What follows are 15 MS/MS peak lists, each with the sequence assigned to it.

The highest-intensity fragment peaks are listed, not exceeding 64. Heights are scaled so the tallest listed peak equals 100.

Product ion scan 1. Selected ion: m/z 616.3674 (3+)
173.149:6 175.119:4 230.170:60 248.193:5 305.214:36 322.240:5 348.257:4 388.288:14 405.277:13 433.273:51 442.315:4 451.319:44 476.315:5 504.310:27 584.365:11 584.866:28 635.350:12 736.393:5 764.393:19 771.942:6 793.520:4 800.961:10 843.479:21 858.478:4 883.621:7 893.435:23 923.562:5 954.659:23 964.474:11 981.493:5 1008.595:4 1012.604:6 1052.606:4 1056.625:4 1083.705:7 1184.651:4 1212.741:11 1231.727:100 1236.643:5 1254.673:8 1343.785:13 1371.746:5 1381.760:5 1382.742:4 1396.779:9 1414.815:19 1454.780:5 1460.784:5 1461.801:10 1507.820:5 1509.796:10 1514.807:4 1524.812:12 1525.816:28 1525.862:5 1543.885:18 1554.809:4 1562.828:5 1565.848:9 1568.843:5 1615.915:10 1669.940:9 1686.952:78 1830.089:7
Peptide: (tmtpro)-QAMEEAK(tmtpro)K(tmtpro) [firm]
Elemental formula: C62[13C]21H142N14[15N]6O23S
Calculated mass: 1846.0804 Da
Matched intensity: 37%
Explained peaks:
433.273 → b1
451.319 → y1
305.214 → cleaved tag
504.310 → b2
893.435 → b5
954.659 → y3
764.393 → b4
1414.815 → y7
1343.785 → y6
405.277 → a1
635.350 → b3
964.474 → b6
1212.741 → y5
1396.779 → b7
883.621 → y2
1083.705 → y4
476.315 → a2
736.393 → a4
442.315 → y2 2+

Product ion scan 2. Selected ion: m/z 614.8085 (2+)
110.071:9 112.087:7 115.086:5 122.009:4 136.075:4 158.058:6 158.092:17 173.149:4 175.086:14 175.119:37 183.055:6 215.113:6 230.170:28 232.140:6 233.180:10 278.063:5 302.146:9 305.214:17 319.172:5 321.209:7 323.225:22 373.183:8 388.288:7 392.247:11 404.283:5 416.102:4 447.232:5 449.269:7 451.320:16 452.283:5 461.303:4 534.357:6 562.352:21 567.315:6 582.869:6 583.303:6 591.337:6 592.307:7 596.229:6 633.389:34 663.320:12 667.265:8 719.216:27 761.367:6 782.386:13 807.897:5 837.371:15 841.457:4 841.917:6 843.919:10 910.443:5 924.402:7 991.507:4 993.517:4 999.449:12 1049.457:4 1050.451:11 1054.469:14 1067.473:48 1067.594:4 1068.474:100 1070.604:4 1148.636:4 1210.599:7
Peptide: [+304.2071]-SGLAC[+45.9877]QSGR [good]
Explained peaks:
175.119 → y1
633.389 → b4
562.352 → b3
305.214 → cleaved tag
158.092 → y1-NH3
837.371 → y8
782.386 → b5
392.247 → b1
302.146 → y3-NH3
667.265 → y6
112.087 → Imm-R-NH3
449.269 → b2
232.140 → y2
596.229 → y5
534.357 → a3
215.113 → y2-NH3
319.172 → y3
910.443 → b6
447.232 → y4

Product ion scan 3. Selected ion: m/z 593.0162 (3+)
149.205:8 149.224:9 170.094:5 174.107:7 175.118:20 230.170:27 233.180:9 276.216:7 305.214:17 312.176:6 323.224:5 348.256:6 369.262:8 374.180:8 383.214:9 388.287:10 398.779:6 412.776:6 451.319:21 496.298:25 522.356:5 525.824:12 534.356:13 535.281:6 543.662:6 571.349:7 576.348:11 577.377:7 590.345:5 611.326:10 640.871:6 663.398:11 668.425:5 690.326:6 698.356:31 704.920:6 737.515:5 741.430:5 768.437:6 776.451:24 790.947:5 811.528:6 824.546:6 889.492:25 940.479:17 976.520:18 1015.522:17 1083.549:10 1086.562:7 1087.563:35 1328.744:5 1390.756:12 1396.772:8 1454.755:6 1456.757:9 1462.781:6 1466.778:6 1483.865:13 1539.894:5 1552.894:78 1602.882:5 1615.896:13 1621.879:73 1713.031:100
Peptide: (tmtpro)-K(tmtpro)SPEEM(ox)K(tmtpro) [good]
Elemental formula: C59[13C]21H136N12[15N]6O23S
Calculated mass: 1776.0273 Da
Matched intensity: 16%
Explained peaks:
889.492 → y5-CH4SO
451.319 → y1
976.520 → y6-CH4SO
305.214 → cleaved tag
534.356 → y2-CH4SO
525.824 → b4 2+
663.398 → y3-CH4SO
369.262 → b1 2+
412.776 → b2 2+
824.546 → b2
737.515 → b1
590.345 → b5 2+

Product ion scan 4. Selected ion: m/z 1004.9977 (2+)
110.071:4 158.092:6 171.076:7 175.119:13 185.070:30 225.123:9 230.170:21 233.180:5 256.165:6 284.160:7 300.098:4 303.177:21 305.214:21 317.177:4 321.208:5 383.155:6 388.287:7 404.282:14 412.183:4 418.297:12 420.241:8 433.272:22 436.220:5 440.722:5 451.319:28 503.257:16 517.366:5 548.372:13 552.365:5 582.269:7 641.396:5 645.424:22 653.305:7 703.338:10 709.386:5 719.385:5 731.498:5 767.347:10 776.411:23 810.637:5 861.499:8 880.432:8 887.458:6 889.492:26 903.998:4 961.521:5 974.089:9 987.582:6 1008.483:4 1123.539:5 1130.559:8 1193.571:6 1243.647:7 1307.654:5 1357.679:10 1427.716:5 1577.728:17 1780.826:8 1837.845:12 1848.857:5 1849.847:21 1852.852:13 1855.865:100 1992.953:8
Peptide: [+304.2071]-QC[+45.9877]ANLQNAIAEAEQR [good]
Explained peaks:
433.272 → b1
305.214 → cleaved tag
303.177 → y2
503.257 → y4
175.119 → y1
767.347 → b4
703.338 → y6
880.432 → b5
582.269 → b2
653.305 → b3
1193.571 → b8
887.458 → y8
158.092 → y1-NH3
1427.716 → y13
1008.483 → b6

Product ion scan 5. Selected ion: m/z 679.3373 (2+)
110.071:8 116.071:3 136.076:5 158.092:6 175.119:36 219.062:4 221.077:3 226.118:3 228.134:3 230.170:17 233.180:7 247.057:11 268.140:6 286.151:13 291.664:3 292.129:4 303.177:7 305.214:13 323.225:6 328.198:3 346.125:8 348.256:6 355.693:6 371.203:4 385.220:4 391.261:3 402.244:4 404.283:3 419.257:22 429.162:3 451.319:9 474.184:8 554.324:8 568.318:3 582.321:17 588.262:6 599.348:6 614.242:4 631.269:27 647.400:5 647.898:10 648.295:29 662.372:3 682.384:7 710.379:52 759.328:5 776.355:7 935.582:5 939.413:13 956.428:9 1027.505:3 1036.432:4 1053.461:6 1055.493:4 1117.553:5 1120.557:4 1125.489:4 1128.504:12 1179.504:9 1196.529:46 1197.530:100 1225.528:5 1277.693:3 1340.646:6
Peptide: [+304.2071]-NYQPC[+45.9877]VQR [good]
Explained peaks:
710.379 → b3
175.119 → y1
648.295 → y5
631.269 → y5-NH3
419.257 → b1
582.321 → b2
305.214 → cleaved tag
286.151 → y2-NH3
939.413 → y7
247.057 → internal PC[+45.9877]
956.428 → b5
346.125 → internal PC[+45.9877]V
474.184 → internal QPC[+45.9877]V
554.324 → a2
303.177 → y2
776.355 → y6
682.384 → a3
158.092 → y1-NH3
136.076 → Imm-Y
759.328 → y6-NH3
219.062 → internal PC[+45.9877]-CO
402.244 → y3
1055.493 → b6
385.220 → y3-NH3
292.129 → internal YQ
1027.505 → a6
228.134 → internal VQ
391.261 → a1
226.118 → internal QP

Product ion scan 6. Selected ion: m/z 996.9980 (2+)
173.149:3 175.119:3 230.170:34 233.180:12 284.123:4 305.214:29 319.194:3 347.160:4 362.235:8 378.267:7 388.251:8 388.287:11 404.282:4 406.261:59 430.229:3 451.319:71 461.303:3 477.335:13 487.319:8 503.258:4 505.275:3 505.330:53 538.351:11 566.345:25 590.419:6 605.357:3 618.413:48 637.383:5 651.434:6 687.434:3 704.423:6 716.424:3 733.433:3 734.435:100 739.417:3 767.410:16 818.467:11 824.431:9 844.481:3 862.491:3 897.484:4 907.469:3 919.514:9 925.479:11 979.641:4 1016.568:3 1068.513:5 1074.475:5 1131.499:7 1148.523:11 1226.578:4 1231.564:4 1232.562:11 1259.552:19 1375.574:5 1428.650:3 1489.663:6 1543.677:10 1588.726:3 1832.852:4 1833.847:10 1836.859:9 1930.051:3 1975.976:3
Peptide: [+304.2071]-TVLC[+45.9877]GTC[+45.9877]GQPADK[+304.2071] [good]
Explained peaks:
734.435 → y4
451.319 → y1
406.261 → b1
505.330 → b2
618.413 → b3
305.214 → cleaved tag
566.345 → y2
1259.552 → b9
767.410 → b4
477.335 → a2
925.479 → b6
824.431 → b5
919.514 → y6
487.319 → b2-H2O
1131.499 → b8
378.267 → a1
590.419 → a3
1375.574 → y10
637.383 → y3
1068.513 → y7
1074.475 → b7
897.484 → a6
1231.564 → a9
1226.578 → y9
284.123 → internal PAD
907.469 → b6-H2O
716.424 → y4-H2O
844.481 → y5-H2O
739.417 → a4
862.491 → y5

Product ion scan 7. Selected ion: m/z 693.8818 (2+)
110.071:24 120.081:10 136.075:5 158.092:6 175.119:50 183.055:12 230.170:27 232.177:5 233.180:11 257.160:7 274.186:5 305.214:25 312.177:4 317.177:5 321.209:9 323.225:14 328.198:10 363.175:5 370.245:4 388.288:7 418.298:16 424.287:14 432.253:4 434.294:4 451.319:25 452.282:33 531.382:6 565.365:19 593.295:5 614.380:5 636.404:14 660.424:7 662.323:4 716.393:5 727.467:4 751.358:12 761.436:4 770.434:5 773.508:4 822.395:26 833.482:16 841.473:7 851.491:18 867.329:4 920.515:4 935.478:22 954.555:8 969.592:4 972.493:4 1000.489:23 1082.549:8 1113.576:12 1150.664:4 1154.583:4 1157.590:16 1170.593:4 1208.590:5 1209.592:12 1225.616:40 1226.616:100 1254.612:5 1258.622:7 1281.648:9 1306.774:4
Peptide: [+304.2071]-FIAGTGC[+45.9877]LVR [good]
Explained peaks:
175.119 → y1
452.282 → b1
822.395 → y8
305.214 → cleaved tag
1000.489 → b7
935.478 → y9
565.365 → b2
851.491 → b6
833.482 → b6-H2O
424.287 → a1
636.404 → b3
1113.576 → b8
751.358 → y7
120.081 → Imm-F
257.160 → y2-NH3
158.092 → y1-NH3
274.186 → y2
972.493 → a7
370.245 → y3-NH3

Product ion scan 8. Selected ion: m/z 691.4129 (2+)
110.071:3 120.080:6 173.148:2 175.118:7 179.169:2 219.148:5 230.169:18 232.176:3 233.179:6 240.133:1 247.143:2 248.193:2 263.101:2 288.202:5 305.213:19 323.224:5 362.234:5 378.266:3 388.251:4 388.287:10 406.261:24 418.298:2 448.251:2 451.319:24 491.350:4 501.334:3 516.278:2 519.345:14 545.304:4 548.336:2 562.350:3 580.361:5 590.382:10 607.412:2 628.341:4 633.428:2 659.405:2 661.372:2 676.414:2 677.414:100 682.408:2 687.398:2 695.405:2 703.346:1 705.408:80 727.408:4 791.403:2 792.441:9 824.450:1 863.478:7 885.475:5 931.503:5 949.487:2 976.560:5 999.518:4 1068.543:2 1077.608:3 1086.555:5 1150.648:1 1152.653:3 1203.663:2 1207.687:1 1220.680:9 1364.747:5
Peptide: (tmtpro)-TIADPEK(tmtpro) [firm]
Elemental formula: C49[13C]14H106N10[15N]4O19
Calculated mass: 1380.8110 Da
Matched intensity: 67%
Explained peaks:
677.414 → y3
705.408 → b4
451.319 → y1
406.261 → b1
305.213 → cleaved tag
519.345 → b2
590.382 → b3
792.441 → y4
863.478 → y5
580.361 → y2
931.503 → b6
976.560 → y6
491.350 → a2
378.266 → a1
562.350 → y2-H2O
501.334 → b2-H2O
659.405 → y3-H2O
682.408 → prec-H2O 2+
687.398 → b4-H2O

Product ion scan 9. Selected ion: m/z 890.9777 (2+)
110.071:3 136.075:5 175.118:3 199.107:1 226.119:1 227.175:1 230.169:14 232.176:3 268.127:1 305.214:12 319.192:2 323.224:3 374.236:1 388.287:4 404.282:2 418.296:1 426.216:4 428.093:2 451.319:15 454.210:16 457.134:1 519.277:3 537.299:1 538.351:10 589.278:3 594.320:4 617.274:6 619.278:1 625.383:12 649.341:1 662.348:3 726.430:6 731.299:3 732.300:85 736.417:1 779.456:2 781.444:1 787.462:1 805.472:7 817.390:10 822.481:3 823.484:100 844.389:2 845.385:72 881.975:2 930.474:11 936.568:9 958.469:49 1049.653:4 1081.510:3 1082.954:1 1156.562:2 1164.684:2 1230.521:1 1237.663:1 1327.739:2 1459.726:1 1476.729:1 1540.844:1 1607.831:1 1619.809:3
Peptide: [+304.2071]-C[+45.9877]YDLIPTSSK[+304.2071] [good]
Explained peaks:
823.484 → y5
732.300 → b3
845.385 → b4
958.469 → b5
454.210 → b1
451.319 → y1
625.383 → y3
305.214 → cleaved tag
930.474 → a5
538.351 → y2
817.390 → a4
936.568 → y6
805.472 → y5-H2O
617.274 → b2
726.430 → y4
136.075 → Imm-Y
426.216 → a1
1049.653 → y7
589.278 → a2
1164.684 → y8
1327.739 → y9
881.975 → prec-H2O 2+
1156.562 → b7
227.175 → internal LI
199.107 → internal PT

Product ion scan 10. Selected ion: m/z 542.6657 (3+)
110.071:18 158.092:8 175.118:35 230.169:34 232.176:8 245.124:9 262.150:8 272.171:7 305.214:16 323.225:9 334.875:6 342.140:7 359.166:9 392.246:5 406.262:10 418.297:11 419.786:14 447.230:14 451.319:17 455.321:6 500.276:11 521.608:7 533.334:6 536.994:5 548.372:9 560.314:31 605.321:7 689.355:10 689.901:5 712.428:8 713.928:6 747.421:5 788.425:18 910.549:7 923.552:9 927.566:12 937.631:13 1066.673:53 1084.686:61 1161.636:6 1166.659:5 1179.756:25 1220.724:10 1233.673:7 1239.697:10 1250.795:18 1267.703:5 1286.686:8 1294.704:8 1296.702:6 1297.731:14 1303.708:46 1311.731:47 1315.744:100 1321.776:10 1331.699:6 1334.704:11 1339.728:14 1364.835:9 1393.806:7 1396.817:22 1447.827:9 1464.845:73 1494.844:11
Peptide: (tmtpro)-TK(tmtpro)VEIANSR [firm]
Elemental formula: C58[13C]14H126N16[15N]4O21
Calculated mass: 1624.9757 Da
Matched intensity: 31%
Explained peaks:
1066.673 → b4
175.118 → y1
560.314 → y5
1179.756 → b5
1250.795 → b6
788.425 → y7
305.214 → cleaved tag
419.786 → b2 2+
447.230 → y4
937.631 → b3
406.262 → b1
1220.724 → y8
689.355 → y6
245.124 → y2-NH3
1364.835 → b7
359.166 → y3-NH3
262.150 → y2
158.092 → y1-NH3
536.994 → prec-NH3 3+

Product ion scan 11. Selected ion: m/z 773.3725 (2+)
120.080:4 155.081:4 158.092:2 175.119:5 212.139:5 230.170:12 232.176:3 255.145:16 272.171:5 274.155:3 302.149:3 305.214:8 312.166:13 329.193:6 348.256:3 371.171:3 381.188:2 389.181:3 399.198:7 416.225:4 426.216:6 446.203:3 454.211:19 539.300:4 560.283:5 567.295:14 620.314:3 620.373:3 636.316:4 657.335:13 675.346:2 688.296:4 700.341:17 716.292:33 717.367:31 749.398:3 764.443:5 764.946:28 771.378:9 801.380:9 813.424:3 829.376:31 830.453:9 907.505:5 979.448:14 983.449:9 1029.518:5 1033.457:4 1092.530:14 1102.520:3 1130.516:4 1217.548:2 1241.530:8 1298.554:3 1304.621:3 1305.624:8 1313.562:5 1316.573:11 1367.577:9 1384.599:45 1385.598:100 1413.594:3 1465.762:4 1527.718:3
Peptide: [+304.2071]-C[+45.9877]LC[+45.9877]LPGFSGPR [good]
Explained peaks:
716.292 → b3
829.376 → b4
717.367 → y7
454.211 → b1
700.341 → y7-NH3
255.145 → y2-NH3
567.295 → b2
979.448 → y9
1092.530 → y10
312.166 → y3-NH3
801.380 → a4
983.449 → b6
830.453 → y8
305.214 → cleaved tag
399.198 → y4-NH3
329.193 → y3
426.216 → a1
272.171 → y2
175.119 → y1
416.225 → y4
539.300 → a2
155.081 → internal PG
688.296 → a3
120.080 → Imm-F
1130.516 → b7
389.181 → internal PGFS
1102.520 → a7
302.149 → y6-NH3 2+
446.203 → internal PGFSG
620.314 → y6
813.424 → y8-NH3
158.092 → y1-NH3
1217.548 → b8

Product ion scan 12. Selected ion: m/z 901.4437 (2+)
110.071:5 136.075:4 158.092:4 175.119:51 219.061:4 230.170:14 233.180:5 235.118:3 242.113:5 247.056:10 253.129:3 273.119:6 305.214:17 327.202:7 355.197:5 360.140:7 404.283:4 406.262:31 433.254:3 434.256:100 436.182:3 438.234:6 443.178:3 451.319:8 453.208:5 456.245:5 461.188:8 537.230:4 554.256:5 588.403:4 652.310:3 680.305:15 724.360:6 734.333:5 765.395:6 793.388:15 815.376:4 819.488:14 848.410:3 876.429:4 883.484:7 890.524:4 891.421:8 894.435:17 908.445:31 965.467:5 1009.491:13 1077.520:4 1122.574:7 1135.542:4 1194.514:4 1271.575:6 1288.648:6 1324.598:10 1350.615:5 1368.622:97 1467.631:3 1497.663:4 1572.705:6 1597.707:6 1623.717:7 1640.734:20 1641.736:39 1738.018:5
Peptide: [+304.2071]-EPC[+45.9877]ITPSGITYDR [good]
Explained peaks:
434.256 → b1
1368.622 → y12
175.119 → y1
406.262 → a1
908.445 → y8
305.214 → cleaved tag
894.435 → b5
680.305 → b3
793.388 → b4
1009.491 → y9
247.056 → internal PC[+45.9877]
461.188 → internal PC[+45.9877]IT
891.421 → y8-NH3
360.140 → internal PC[+45.9877]I
1122.574 → y10
1271.575 → y11
724.360 → y6
273.119 → y2-NH3
765.395 → a4
453.208 → y3
554.256 → y4
355.197 → internal PSGI
1350.615 → y12-H2O
242.113 → internal PSG
456.245 → internal PSGIT
1135.542 → b8
158.092 → y1-NH3
136.075 → Imm-Y
537.230 → y4-NH3
219.061 → internal PC[+45.9877]-CO
876.429 → b5-H2O
436.182 → y3-NH3
652.310 → a3

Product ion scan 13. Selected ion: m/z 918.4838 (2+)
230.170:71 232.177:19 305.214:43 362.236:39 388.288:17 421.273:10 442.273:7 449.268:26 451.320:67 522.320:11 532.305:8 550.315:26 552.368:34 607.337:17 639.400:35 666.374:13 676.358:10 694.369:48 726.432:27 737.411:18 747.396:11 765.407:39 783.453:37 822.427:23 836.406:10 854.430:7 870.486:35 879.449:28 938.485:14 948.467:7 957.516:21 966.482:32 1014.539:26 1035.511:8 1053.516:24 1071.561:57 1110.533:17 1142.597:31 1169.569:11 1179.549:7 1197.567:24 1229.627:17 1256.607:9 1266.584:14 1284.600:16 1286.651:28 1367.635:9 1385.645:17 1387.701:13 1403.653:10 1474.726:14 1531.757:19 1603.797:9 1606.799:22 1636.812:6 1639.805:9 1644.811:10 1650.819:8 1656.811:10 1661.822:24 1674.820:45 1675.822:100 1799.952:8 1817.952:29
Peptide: (tmtpro)-GSTGSAGGSSGSSTK(tmtpro) [firm]
Elemental formula: C61[13C]14H128N18[15N]4O30
Calculated mass: 1834.9518 Da
Matched intensity: 70%
Explained peaks:
451.320 → y1
1071.561 → y9
694.369 → b5
305.214 → cleaved tag
765.407 → b6
362.236 → b1
783.453 → y5
870.486 → y6
639.400 → y3
552.368 → y2
966.482 → b9
1142.597 → y10
1286.651 → y12
879.449 → b8
726.432 → y4
449.268 → b2
550.315 → b3
1014.539 → y8
1197.567 → b12
1053.516 → b10
822.427 → b7
957.516 → y7
737.411 → a6
1385.645 → b14
1229.627 → y11
607.337 → b4
1110.533 → b11
1284.600 → b13
1474.726 → y14
938.485 → a9
1266.584 → b13-H2O
666.374 → a5
1387.701 → y13
522.320 → a3
1169.569 → a12
747.396 → b6-H2O
676.358 → b5-H2O
421.273 → a2
1256.607 → a13
1367.635 → b14-H2O
1035.511 → b10-H2O
532.305 → b3-H2O
948.467 → b9-H2O
1179.549 → b12-H2O

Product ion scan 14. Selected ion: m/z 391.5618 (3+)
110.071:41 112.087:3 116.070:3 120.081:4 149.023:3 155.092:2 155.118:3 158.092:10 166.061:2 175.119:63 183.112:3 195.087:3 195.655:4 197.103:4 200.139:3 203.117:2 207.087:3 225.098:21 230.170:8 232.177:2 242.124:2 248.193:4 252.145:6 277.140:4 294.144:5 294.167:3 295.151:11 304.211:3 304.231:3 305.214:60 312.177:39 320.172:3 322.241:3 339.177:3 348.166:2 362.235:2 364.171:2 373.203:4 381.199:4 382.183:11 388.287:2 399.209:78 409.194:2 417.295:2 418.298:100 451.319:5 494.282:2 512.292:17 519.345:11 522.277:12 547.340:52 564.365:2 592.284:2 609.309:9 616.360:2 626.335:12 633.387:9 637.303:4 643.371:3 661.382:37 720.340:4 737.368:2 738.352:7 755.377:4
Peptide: (tmtpro)-LENLSHR [firm]
Elemental formula: C44[13C]7H86N14[15N]2O15
Calculated mass: 1171.6634 Da
Matched intensity: 83%
Explained peaks:
418.298 → b1
399.209 → y3
175.119 → y1
305.214 → cleaved tag
547.340 → b2
110.071 → Imm-H
312.177 → y2
661.382 → b3
225.098 → internal SH
512.292 → y4
626.335 → y5
295.151 → y2-NH3
382.183 → y3-NH3
519.345 → a2
158.092 → y1-NH3
609.309 → y5-NH3
633.387 → a3
738.352 → y6-NH3
197.103 → internal SH-CO
381.199 → y3-H2O
755.377 → y6
112.087 → Imm-R-NH3
294.167 → y2-H2O
207.087 → internal SH-H2O
643.371 → b3-H2O
494.282 → y4-H2O
737.368 → y6-H2O

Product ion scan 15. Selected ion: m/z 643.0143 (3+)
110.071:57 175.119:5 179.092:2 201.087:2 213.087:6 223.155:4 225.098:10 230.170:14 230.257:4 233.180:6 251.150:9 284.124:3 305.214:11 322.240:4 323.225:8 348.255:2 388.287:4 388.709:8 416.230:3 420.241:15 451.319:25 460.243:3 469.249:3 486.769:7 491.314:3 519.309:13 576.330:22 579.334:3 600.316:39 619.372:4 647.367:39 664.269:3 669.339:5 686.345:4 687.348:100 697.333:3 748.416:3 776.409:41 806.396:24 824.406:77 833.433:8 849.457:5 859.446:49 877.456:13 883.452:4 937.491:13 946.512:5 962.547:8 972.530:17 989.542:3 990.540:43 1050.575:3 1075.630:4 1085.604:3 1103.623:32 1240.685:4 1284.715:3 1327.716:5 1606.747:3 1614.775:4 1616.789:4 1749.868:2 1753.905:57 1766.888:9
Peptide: [+304.2071]-DVGAETLLHSC[+45.9877]K[+304.2071] [good]
Explained peaks:
687.348 → y3
824.406 → y4
110.071 → Imm-H
859.446 → b6-H2O
990.540 → b7
776.409 → b5
647.367 → b4
600.316 → y2
1103.623 → b8
451.319 → y1
806.396 → y4-H2O
576.330 → b3
972.530 → b7-H2O
420.241 → b1
937.491 → y5
877.456 → b6
519.309 → b2
305.214 → cleaved tag
225.098 → internal HS
251.150 → internal LH
962.547 → a7
849.457 → a6
669.339 → y3-H2O
1327.716 → b10
1240.685 → b9
223.155 → internal LH-CO
619.372 → a4
1075.630 → a8
748.416 → a5
469.249 → y5 2+
1050.575 → y6
460.243 → y5-H2O 2+
491.314 → a2
201.087 → internal AE

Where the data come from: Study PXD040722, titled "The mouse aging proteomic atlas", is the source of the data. The sample was obtained from Mus musculus. Digestion: trypsin. Run on Orbitrap Fusion Lumos.